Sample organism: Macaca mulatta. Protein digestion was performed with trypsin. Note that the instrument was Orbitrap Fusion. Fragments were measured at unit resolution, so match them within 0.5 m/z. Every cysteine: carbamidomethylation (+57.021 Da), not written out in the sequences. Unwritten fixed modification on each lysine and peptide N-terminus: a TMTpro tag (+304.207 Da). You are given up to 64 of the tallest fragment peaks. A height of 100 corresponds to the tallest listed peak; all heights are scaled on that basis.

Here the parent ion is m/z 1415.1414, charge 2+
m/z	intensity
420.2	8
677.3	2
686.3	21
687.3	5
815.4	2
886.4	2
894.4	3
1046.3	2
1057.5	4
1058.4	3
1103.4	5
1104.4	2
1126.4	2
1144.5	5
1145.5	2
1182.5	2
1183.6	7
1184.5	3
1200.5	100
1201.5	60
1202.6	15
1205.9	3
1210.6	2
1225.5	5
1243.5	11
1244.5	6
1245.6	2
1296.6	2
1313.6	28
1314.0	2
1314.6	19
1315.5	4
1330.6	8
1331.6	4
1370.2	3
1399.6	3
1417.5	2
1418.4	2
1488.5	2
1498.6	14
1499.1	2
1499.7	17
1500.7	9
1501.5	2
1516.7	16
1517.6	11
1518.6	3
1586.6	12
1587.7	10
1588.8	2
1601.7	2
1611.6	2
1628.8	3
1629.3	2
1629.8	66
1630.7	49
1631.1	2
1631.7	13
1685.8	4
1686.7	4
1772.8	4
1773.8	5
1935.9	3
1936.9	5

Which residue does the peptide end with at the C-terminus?
That is arginine (R).

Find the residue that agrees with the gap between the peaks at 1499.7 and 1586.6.
The two peaks differ by 86.9; this matches serine (S), residue mass 87.0.

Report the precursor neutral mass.
That works out to 2828.268 Da: (m/z − 1.00728) × 2.

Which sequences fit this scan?
1) DPCGCYSVSSVLPGCAEPWNNR: 0.99

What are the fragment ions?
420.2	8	b1
677.3	2	b3
686.3	21	y5
687.3	5	y5 13C
815.4	2	y6
886.4	2	y7
894.4	3	b5
1046.3	2	?
1057.5	4	b6
1058.4	3	b6 13C
1103.4	5	y9
1104.4	2	y9 13C
1126.4	2	b7-H2O
1144.5	5	b7
1145.5	2	b7 13C
1182.5	2	y10-H2O
1183.6	7	y10-NH3
1184.5	3	y10-NH3 13C
1200.5	100	y10
1201.5	60	y10 13C
1202.6	15	?
1205.9	3	?
1210.6	2	?
1225.5	5	b8-H2O
1243.5	11	b8
1244.5	6	b8 13C
1245.6	2	?
1296.6	2	y11-NH3
1313.6	28	y11
1314.0	2	?
1314.6	19	?
1315.5	4	?
1330.6	8	b9
1331.6	4	b9 13C
1370.2	3	?
1399.6	3	b10-H2O
1417.5	2	?
1418.4	2	?
1488.5	2	?
1498.6	14	b11-H2O
1499.1	2	?
1499.7	17	y13
1500.7	9	y13 13C
1501.5	2	?
1516.7	16	b11
1517.6	11	b11 13C
1518.6	3	?
1586.6	12	y14
1587.7	10	y14 13C
1588.8	2	?
1601.7	2	?
1611.6	2	?
1628.8	3	?
1629.3	2	?
1629.8	66	b12
1630.7	49	b12 13C
1631.1	2	?
1631.7	13	?
1685.8	4	y15
1686.7	4	y15 13C
1772.8	4	y16
1773.8	5	y16 13C
1935.9	3	y17
1936.9	5	?

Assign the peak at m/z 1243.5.
The ion at m/z 1243.5 is b8, corresponding to the first 8 residues (DPCGCYSV), charge 1+.